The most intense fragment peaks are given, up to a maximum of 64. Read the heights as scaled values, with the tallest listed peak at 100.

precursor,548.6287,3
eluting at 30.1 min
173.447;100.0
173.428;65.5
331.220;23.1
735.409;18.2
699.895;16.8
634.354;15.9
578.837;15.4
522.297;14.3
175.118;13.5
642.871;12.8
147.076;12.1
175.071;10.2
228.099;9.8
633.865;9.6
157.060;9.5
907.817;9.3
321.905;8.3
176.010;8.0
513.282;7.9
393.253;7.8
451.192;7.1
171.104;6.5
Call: SSANQLEEIIIDRR
Probability correct: 99%
Calculated monoisotopic mass: 1642.8638 Da | Mass error: +0.3 ppm | Cleavages seen: 8 of 13 | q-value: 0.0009 | From protein: Carbon monoxide dehydrogenase (cooS, Q18CR1) | Protein positions: 608-621 | Neutral mass: 1642.864 Da
Peak labels: 147.08 a2 | 157.06 b2-H2O | 175.07 b2 | 175.12 y1 | 228.10 b3-H2O | 331.22 y2 | 393.25 y6(2+) | 522.30 y8(2+) | 578.84 y9(2+) | 633.87 y10-H2O(2+) | 634.35 y10-NH3(2+) | 642.87 y10(2+) | 699.90 y11(2+) | 735.41 y12(2+)

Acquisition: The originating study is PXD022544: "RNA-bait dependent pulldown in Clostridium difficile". Sample source (organism): Clostridioides difficile 630. Experimental condition: strain: 630; material: cell lysate; extract: RNA-bait pull-down eluate (streptavidin beads). Proteolysis was carried out with trypsin. Data were collected with HCD fragmentation on Orbitrap Fusion.